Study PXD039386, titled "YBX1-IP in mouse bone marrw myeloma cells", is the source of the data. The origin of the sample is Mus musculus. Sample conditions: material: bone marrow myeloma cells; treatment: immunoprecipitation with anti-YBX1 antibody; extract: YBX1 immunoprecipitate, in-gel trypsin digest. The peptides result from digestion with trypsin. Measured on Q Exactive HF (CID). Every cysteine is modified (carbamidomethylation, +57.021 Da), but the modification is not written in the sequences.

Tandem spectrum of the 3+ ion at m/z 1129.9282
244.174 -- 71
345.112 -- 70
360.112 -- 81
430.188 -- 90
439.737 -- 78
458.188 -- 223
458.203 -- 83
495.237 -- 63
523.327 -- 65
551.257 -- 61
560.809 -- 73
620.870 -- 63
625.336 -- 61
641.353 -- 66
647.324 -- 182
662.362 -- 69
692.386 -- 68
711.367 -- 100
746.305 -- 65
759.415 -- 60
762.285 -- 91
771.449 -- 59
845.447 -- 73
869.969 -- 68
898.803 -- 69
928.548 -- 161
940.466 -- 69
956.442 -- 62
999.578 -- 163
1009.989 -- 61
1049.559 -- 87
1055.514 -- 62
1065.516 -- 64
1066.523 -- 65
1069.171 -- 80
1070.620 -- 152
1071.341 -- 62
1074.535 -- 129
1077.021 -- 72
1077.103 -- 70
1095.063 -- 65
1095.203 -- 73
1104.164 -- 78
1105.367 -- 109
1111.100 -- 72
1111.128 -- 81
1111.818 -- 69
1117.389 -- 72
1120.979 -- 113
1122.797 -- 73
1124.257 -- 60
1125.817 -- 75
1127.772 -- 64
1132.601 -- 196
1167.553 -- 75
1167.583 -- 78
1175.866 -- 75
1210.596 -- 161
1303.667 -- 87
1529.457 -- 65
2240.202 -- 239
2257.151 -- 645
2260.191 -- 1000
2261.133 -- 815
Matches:
#1 GGEDVPLDSTPVPAQLSQNLEVAAATQVAVSVPK 60%
Ion assignments:
mz,ion
928.548,y9
999.578,y10
1070.620,y11
620.870,y13++
458.188,b5
1167.553,b12
1124.257,prec-NH3+++